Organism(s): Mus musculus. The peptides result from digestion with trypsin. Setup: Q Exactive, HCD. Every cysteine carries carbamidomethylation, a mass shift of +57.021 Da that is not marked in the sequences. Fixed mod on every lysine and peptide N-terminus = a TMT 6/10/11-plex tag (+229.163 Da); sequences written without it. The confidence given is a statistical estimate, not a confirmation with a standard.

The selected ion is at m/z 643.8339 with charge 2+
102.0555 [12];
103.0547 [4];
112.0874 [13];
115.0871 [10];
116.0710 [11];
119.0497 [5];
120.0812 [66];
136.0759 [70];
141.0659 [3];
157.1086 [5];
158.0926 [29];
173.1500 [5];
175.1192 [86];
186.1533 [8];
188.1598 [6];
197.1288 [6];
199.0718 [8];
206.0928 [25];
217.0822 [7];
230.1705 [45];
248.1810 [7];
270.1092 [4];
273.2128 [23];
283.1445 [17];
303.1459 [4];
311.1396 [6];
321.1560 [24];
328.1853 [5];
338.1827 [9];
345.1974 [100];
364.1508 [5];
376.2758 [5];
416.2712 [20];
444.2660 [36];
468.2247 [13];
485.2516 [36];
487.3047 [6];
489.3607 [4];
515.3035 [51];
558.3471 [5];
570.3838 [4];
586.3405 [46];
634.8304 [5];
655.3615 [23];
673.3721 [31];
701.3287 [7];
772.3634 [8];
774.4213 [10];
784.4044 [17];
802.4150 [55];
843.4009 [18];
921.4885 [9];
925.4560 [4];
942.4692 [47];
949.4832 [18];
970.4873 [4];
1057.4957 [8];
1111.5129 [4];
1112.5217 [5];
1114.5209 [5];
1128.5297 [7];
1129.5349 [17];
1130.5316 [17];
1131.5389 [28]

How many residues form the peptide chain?
9 amino acid residues.

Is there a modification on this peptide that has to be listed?
None.

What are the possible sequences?
DVAASEFYR (very high)

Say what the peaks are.
  102.06 imm(E)
  112.09 imm(R-NH3)
  120.08 imm(F)
  136.08 imm(Y)
  157.11 y1-H2O
  158.09 y1-NH3
  175.12 y1
  199.07 internal SE-H2O
  217.08 internal SE
  230.17 cleaved tag
  283.14 internal FY-CO
  311.14 internal FY
  321.16 y2-NH3
  338.18 y2
  345.20 b1
  364.15 internal SEF
  416.27 a2
  444.27 b2
  468.22 y3-NH3
  485.25 y3
  487.30 a3
  515.30 b3
  558.35 a4
  586.34 b4
  634.83 precursor-H2O(2+)
  655.36 b5-H2O
  673.37 b5
  701.33 y5
  772.36 y6
  774.42 a6
  784.40 b6-H2O
  802.42 b6
  843.40 y7
  921.49 a7
  942.47 y8
  949.48 b7

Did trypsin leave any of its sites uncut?
It has none.

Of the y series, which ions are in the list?
y1, y2, y3, y5, y6, y7 and y8.